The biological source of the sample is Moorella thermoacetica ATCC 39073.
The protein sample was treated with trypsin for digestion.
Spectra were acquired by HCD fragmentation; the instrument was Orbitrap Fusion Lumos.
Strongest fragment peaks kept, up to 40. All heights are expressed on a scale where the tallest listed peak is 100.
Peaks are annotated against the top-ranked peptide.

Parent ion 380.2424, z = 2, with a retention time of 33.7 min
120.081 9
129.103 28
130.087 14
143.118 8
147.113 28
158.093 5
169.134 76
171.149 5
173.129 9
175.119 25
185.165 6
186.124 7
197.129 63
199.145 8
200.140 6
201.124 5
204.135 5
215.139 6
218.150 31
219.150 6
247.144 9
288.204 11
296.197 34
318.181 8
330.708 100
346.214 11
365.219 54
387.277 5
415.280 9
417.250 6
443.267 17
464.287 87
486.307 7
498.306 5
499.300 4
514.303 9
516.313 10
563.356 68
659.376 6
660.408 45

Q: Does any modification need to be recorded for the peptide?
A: No.

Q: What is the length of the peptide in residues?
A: The peptide is 7 residues long.

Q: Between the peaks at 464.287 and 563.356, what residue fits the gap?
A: It works out to 99.069, which fits valine (V) (residue mass 99.068).

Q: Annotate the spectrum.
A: y(1) +K (147.113), y(2) +A (218.150), y(3) +F (365.219), y(4) +V (464.287), y(5) +V (563.356), y(6) +P (660.408), y(6)^2 (330.708), b(2) +VP (197.129), b(3) +V (296.197), y(1)-18 (129.103), y(1)-17 (130.087), y(2)-18 (200.140), y(2)-17 (201.124), a(2) (169.134), internal-VV-28 (171.149), internal-VV (199.145), internal-VF-28 (219.150), internal-VF (247.144), internal-VFA (318.181), internal-VVF (346.214), internal-VVFA (417.250), internal-PVVF (443.267), internal-PVVFA (514.303), imm(F) (120.081)

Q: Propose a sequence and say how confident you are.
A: VPVVFAK
Chance of being right: 99%

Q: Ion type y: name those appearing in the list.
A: y1, y2, y3, y4, y5 and y6.

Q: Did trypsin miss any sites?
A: Zero missed sites.

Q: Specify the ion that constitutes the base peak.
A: The annotation at m/z 330.708 is y(6)^2, which stands for the last 6 residues (PVVFAK), charge 2+.

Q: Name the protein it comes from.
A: Xanthine phosphoribosyltransferase (xpt, Q2RKK1), residues 80 to 86 (shared; other genes: 1).